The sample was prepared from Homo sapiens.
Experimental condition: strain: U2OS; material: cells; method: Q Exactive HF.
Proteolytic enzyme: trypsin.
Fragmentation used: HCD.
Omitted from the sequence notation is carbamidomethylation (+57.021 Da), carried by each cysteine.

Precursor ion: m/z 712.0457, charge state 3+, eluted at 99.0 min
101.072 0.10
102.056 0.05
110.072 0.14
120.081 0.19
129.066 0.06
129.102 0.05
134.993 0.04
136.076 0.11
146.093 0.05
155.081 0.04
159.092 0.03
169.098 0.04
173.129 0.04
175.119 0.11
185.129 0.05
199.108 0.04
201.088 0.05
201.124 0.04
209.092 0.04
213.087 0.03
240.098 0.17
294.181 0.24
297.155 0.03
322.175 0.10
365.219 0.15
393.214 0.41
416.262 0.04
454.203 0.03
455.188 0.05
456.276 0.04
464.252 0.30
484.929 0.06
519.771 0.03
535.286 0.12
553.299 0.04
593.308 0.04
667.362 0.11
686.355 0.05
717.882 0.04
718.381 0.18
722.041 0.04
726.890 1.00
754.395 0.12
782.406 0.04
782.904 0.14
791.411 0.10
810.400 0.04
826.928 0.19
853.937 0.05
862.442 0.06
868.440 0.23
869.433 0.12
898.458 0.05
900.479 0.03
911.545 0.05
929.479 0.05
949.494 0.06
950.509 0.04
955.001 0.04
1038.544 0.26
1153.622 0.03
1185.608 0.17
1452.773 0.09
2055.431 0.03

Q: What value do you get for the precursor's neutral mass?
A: It is 2133.115 Da, since (m/z − 1.00728) × 3 gives that value.

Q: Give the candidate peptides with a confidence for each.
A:
1. EPLAAAEPGLFGLNSGGHLQR - near certain, 99%

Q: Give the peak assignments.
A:
y1	175.119
y3	416.262
y6	667.362
y7	754.395
y8	868.440
y10	1038.544
y10²⁺	519.771
y11	1185.608
y11²⁺	593.308
y14	1452.773
y14²⁺	726.890
y15²⁺	791.411
y16²⁺	826.928
y17²⁺	862.442
b6	553.299
b10	949.494
y14-H2O²⁺	717.882
y14-NH3²⁺	718.381
y15-H2O²⁺	782.406
y15-NH3²⁺	782.904
y17-NH3²⁺	853.937
b2-H2O	209.092
b3-H2O	322.175
b4-H2O	393.214
b5-H2O	464.252
b6-H2O	535.286
a1	102.056
a2	199.108
internal PG	155.081
internal LA	185.129
internal AE	201.088
imm(Q)	101.072
imm(H)	110.072
imm(F)	120.081

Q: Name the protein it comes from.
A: Lysine-specific demethylase hairless (HR, O43593), residues 219 to 239.

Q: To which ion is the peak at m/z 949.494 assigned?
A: It is b10 at m/z 949.494: the first 10 residues (EPLAAAEPGL), charge 1+.

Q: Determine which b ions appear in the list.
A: b6 and b10.

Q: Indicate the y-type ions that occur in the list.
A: y1, y3, y6, y7, y8, y10, y11, y14, y15, y16 and y17.